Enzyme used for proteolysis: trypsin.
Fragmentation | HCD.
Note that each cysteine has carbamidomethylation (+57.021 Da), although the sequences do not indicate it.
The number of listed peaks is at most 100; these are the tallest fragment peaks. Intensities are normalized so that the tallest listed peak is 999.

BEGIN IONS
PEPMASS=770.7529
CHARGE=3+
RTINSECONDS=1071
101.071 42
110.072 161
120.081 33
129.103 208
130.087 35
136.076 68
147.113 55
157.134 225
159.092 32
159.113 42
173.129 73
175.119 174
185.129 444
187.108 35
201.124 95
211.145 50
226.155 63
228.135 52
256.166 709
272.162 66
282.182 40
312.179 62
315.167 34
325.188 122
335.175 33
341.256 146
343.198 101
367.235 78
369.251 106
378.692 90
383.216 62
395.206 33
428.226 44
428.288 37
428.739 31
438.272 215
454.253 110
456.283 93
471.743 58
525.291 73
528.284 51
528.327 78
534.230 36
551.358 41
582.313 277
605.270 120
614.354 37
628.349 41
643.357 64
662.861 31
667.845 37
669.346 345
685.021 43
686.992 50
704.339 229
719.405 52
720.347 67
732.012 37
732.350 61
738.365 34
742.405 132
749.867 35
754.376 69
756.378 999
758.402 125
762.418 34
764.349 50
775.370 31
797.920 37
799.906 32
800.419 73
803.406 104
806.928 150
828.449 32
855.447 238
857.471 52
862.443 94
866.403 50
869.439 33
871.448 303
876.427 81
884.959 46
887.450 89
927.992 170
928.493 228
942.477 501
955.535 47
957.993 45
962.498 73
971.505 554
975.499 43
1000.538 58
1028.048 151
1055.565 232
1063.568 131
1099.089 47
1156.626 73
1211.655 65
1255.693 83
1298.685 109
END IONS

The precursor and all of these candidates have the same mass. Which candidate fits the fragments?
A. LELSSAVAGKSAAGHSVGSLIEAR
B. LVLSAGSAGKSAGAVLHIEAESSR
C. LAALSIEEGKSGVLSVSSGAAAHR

C, LAALSIEEGKSGVLSVSSGAAAHR. Matched b and y ions: 4 for A, 3 for B and 33 for C.

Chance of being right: 0.99
Labelled peaks:
- 110.072: Imm-H
- 157.134: a2
- 159.113: int(SV-CO)
- 173.129: int(LS-CO)
- 175.119: y1
- 185.129: b2
- 187.108: int(SV)
- 201.124: int(LS)
- 256.166: b3
- 272.162: int(ALS)
- 312.179: y2
- 315.167: int(EGK)
- 335.175: y7²⁺
- 341.256: a4
- 343.198: int(AALS)
- 369.251: b4
- 378.692: y8²⁺
- 383.216: y3
- 428.226: y9²⁺
- 428.288: a5
- 438.272: b5-H2O
- 454.253: y4
- 456.283: b5
- 471.743: y10²⁺
- 525.291: y5
- 528.284: y11²⁺
- 551.358: b6-H2O
- 582.313: y6
- 628.349: b13²⁺
- 669.346: y7
- 719.405: b15-H2O²⁺
- 738.365: y8-H2O
- 742.405: y16²⁺
- 756.378: y8
- 797.920: y17-H2O²⁺
- 806.928: y17²⁺
- 855.447: y9
- 862.443: y18-H2O²⁺
- 871.448: y18²⁺
- 927.992: y19²⁺
- 928.493: y19²⁺ M+1
- 942.477: y10
- 962.498: y20-H2O²⁺
- 971.505: y20²⁺
- 1028.048: y21²⁺
- 1055.565: y11
- 1063.568: y22²⁺
- 1099.089: y23²⁺
- 1156.626: b12
- 1211.655: y13
- 1255.693: b13
- 1298.685: y14